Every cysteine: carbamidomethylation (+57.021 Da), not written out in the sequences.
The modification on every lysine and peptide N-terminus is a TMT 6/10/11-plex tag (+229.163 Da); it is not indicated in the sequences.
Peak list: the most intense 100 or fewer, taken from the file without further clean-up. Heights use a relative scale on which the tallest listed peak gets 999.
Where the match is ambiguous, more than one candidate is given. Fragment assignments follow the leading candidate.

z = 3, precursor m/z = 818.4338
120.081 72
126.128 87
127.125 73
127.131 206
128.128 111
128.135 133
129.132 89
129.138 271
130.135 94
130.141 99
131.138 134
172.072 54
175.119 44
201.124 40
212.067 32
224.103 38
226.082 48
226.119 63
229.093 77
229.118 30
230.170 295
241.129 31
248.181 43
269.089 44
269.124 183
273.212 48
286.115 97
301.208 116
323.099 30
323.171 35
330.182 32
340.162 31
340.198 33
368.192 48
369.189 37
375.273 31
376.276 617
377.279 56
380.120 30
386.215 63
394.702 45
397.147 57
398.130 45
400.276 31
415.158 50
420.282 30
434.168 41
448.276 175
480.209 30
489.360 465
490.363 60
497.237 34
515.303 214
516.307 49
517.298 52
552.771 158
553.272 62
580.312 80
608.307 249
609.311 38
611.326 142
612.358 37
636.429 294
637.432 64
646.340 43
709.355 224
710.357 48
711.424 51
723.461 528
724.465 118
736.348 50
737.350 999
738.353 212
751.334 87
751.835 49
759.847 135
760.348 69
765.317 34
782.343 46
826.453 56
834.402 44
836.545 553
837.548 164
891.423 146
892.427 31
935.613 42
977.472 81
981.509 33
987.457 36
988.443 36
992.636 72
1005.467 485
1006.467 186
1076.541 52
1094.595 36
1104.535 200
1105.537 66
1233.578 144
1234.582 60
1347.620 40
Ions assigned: [(120.08, "Imm-F"), (126.13, "tag reporter"), (127.13, "tag reporter"), (127.13, "tag reporter"), (128.13, "tag reporter"), (128.14, "tag reporter"), (129.13, "tag reporter"), (129.14, "tag reporter"), (130.14, "tag reporter"), (130.14, "tag reporter"), (131.14, "tag reporter"), (172.07, "internal GN"), (201.12, "internal LS"), (229.09, "internal NN"), (229.12, "internal VE"), (230.17, "tag ion"), (269.12, "internal PGN"), (273.21, "a(1)"), (286.12, "internal NNG"), (301.21, "b(1)"), (368.19, "internal PGNV"), (376.28, "y(1)"), (377.28, "y(1) M+1"), (415.16, "internal ENNG"), (420.28, "a(2)"), (448.28, "b(2)"), (489.36, "y(2)"), (490.36, "y(2) M+1"), (497.24, "internal PGNVE"), (580.31, "a(3)"), (608.31, "b(3)"), (609.31, "b(3) M+1"), (636.43, "y(3)"), (637.43, "y(3) M+1"), (709.36, "a(4)"), (710.36, "a(4) M+1"), (723.46, "y(4)"), (724.47, "y(4) M+1"), (737.35, "b(4)"), (738.35, "b(4) M+1"), (834.40, "b(5)"), (836.55, "y(5)"), (837.55, "y(5) M+1"), (891.42, "b(6)"), (892.43, "b(6) M+1"), (935.61, "y(6)"), (977.47, "a(7)"), (987.46, "b(7)-H2O"), (988.44, "b(7)-NH3"), (992.64, "y(7)"), (1005.47, "b(7)"), (1006.47, "b(7) M+1"), (1076.54, "a(8)"), (1104.54, "b(8)"), (1105.54, "b(8) M+1"), (1233.58, "b(9)"), (1234.58, "b(9) M+1"), (1347.62, "b(10)")]
Top candidate: AFCEPGNVENNGVLSFIK, confident
Modified residues: only the fixed ones
Elemental formula: C104[13C]8H175N25[15N]2O32S
Calculated mass: 2452.2826 Da
Precursor mass error: -1.2 ppm
Intensity explained: 80%
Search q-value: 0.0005
Protein: Tyrosine--tRNA ligase, cytoplasmic (YARS1, P54577)
Protein's organism: Homo sapiens
Neutral mass: 2452.280 Da
Residues the ladder does not order: none

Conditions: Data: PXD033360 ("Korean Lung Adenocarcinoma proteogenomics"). The sample was prepared from Homo sapiens. Sample conditions: material: lung tissue; clinical group: never-smoker lung adenocarcinoma without EGFR or ALK alteration; extract: tryptic peptides, high-pH reversed-phase fraction, global proteome; fraction: 7. Protease: trypsin. Tandem mass spectra were obtained on Q Exactive by means of HCD fragmentation.